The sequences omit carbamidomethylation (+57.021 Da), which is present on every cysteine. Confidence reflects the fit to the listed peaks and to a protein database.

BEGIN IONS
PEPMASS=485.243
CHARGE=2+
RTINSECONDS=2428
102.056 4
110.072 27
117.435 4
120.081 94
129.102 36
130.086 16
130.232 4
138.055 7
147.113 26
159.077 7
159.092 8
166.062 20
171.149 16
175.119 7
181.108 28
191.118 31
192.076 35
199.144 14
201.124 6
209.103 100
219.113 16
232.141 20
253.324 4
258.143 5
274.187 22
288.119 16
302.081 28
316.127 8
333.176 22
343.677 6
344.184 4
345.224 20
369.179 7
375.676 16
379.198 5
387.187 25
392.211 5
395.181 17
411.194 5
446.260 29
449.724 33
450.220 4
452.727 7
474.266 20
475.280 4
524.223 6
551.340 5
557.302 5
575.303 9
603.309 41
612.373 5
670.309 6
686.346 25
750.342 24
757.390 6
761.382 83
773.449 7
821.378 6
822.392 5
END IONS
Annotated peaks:
102.056,imm E
110.072,imm H
129.102,y1-H2O
130.086,y1-NH3
147.113,y1
159.092,imm W
181.108,a2
209.103,b2
258.143,y2-H2O
333.176,y3
395.181,b3
446.260,y4
449.724,y7^2
524.223,b4
575.303,y5
761.382,y6
Interpretation: AHWEIGEK
Confidence in the match: near certain
Chemical formula: C44H64N12O13
Calculated mass: 968.4716 Da
Share of listed intensity explained: 42%
Bonds covered: 6 of 7
Order not fixed by the main ion series: G6-E7

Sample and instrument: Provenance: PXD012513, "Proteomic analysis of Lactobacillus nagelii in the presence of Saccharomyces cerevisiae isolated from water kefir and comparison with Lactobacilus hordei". The sample: organism: Liquorilactobacillus hordei; strain: TMW 1.1822; material: whole culture cells; treatment: none (single culture); time: 10 hour; medium: water kefir medium. The digesting enzyme was trypsin. Measured on Q Exactive HF (HCD).